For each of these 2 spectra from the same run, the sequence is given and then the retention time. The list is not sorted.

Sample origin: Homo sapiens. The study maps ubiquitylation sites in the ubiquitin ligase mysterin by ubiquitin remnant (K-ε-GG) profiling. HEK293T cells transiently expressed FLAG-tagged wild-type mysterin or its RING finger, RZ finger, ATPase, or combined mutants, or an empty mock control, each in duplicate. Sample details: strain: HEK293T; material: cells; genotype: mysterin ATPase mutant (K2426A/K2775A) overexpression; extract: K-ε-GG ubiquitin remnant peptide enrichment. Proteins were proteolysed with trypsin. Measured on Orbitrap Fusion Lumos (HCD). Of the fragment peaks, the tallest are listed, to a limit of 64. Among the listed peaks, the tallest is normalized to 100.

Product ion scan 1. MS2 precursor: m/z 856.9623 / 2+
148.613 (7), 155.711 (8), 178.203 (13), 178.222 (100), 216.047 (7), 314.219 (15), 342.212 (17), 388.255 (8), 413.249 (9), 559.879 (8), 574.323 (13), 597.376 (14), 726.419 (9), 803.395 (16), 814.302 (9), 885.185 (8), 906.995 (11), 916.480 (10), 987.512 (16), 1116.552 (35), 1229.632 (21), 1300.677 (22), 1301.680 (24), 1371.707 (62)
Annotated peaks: a(2)+ at 314.219; b(2)+ at 342.212; y(3)+ at 388.255; b(3)+ at 413.249; y(5)+ at 574.323; b(5)+ at 597.376; b(6)+ at 726.419; y(7)+ at 803.395; y(8)+ at 916.480; y(9)+ at 987.512; y(10)+ at 1116.552; y(11)+ at 1229.632; y(12)+ at 1300.677; y(12)+ isotope at 1301.680; y(13)+ at 1371.707
Best candidate: K[GG]VAAIEALNDGELQK, probability 0.99
Elution time: 59.1 minutes

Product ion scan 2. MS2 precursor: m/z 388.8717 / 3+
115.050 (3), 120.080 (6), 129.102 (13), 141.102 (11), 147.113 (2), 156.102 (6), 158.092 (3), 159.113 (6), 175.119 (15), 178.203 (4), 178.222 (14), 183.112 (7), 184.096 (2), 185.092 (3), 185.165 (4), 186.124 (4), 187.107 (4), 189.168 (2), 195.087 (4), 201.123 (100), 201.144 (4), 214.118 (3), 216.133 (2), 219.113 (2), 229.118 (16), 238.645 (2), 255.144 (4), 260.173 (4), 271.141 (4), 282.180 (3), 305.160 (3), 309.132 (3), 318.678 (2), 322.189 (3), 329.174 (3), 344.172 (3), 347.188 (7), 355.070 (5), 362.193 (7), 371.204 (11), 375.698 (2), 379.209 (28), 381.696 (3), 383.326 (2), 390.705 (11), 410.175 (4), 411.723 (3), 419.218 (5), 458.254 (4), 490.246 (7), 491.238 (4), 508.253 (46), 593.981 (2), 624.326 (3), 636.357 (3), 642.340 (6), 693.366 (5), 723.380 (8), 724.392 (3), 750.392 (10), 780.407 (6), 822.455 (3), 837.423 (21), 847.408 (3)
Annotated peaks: Imm-F at 120.080; y(1)-NH3+ at 158.092; internal VS-CO at 159.113; y(1)+ at 175.119; internal VS at 187.107; a(2)+ at 201.123; b(2)+ at 229.118; y(2)-NH3+ at 305.160; y(2)+ at 322.189; y(5)++ at 375.698; y(3)+ at 379.209; y(6)++ at 419.218; y(4)-H2O+ at 490.246; y(4)+ at 508.253; y(5)+ at 750.392; y(6)+ at 837.423
Best candidate: DLVSK[GG]EGFR, probability 0.99
Elution time: 50.1 minutes